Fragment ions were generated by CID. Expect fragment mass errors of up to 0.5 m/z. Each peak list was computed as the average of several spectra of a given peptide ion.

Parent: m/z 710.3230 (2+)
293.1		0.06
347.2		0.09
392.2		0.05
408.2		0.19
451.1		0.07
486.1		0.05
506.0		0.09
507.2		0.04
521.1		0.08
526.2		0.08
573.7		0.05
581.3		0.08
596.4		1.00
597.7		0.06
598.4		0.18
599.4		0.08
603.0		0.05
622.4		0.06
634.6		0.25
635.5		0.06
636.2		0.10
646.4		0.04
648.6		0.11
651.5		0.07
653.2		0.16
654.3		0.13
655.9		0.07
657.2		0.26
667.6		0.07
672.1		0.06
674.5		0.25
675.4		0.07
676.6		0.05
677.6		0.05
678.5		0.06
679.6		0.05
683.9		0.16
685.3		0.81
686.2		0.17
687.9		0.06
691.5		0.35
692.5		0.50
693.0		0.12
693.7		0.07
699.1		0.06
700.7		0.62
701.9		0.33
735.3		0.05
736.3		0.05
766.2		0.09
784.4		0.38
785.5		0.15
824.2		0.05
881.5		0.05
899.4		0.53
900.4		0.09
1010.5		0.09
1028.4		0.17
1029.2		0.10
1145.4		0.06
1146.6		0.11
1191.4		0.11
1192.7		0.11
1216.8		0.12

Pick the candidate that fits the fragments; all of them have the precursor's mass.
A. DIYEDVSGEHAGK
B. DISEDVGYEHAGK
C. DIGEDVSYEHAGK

DIYEDVSGEHAGK, labeled A.

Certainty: confident
Ion assignments: 392.2: b3; 521.1: b4; 581.3: y6-NH3; 596.4: y11^2; 598.4: y6; 599.4: y6 isotope; 636.2: b5; 685.3: y7; 686.2: y7 isotope; 735.3: b6; 784.4: y8; 785.5: y8 isotope; 881.5: y9-H2O; 899.4: y9; 900.4: y9 isotope; 1010.5: y10-H2O; 1028.4: y10; 1145.4: b10; 1191.4: y11